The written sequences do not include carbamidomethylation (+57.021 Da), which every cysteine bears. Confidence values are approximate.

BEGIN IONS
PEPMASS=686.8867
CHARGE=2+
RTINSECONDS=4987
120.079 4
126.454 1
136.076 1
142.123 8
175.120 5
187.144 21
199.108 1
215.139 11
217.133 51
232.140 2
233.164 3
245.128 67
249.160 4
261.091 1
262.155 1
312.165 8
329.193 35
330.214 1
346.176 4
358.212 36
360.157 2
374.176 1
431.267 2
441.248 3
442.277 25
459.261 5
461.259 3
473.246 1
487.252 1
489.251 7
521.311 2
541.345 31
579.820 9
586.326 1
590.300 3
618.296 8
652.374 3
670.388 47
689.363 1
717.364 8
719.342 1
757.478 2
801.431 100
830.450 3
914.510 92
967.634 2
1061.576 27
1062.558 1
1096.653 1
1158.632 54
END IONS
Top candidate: ITPFLMEVLPGR [confident, 99%]
Chemical formula: C64H105N15O16S; Monoisotopic mass: 1371.7584 Da; Matched intensity: 94%; Bond coverage: 10 of 11; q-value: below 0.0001; Observed mass: 1371.759 Da; Residues whose order the peaks leave open: I1-T2
Marked peaks: {"y7": 801.431, "y8": 914.510, "int PF": 245.128, "y10": 1158.632, "int PF-CO": 217.133, "y6": 670.388, "int PFL": 358.212, "y3": 329.193, "y5": 541.345, "y9": 1061.576, "y4": 442.277, "a2": 187.144, "b2": 215.139, "y10 2+": 579.820, "int PFLME": 618.296, "int PFLMEV": 717.364, "y3-NH3": 312.165, "int PFLM": 489.251, "b4": 459.261, "y1": 175.120, "imm F": 120.079, "int TPF": 346.176, "b4-H2O": 441.248, "y6-H2O": 652.374, "a4": 431.267, "y2": 232.140, "int MEV": 360.157, "int LMEV": 473.246, "int ME": 261.091, "int LME": 374.176, "int TP": 199.108}

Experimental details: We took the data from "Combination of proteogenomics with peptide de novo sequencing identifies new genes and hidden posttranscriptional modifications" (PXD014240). Biological source: Sordaria macrospora. Sample details: strain: R19027 (wild type); genotype: wild type; genome: PRJNA391581; material: mycelium; time: 7 days; medium: BMM liquid medium; method: trypsin digestion, pH 8. Digestion of the proteins employed trypsin.